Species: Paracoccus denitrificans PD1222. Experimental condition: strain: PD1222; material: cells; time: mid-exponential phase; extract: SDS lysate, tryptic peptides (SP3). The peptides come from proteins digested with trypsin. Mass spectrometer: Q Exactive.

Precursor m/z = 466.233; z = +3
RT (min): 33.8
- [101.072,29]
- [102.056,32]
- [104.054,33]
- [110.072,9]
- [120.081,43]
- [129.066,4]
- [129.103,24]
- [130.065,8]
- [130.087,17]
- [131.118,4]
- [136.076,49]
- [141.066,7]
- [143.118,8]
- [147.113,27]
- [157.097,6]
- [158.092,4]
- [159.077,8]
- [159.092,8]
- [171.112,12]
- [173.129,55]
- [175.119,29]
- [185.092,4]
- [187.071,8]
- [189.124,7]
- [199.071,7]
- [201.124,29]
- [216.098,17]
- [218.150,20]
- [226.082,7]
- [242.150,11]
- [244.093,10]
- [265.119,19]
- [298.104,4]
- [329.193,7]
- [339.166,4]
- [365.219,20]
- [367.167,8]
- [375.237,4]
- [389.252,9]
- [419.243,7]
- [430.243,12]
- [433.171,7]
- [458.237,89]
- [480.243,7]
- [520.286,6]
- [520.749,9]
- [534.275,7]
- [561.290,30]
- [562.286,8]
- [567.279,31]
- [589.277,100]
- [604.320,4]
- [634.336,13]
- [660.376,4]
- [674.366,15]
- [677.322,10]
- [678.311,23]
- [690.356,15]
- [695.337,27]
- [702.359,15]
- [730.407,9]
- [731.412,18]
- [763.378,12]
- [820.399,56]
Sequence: RTAEMIQSDFAK
How sure: high
Molecular formula: C59H97N17O20S
Explained intensity: 56%
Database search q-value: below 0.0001
Protein: Extracellular solute-binding protein, family 5 (Pden_1671, A1B2M4)
Location: 391-402
Peak annotations:
ion	m/z
b5	589.28
b4	458.24
imm F	120.08
imm M	104.05
imm E	102.06
y5	567.28
imm Q	101.07
y2-NH3	201.12
y6	695.34
y1	147.11
y1-H2O	129.10
y6-NH3	678.31
y2	218.15
y3	365.22
y1-NH3	130.09
internal QS	216.10
a6	674.37
b6	702.36
a4	430.24
internal IQ	242.15
y6-H2O	677.32
y4	480.24
b3	329.19
y6-H2O(2+)	339.17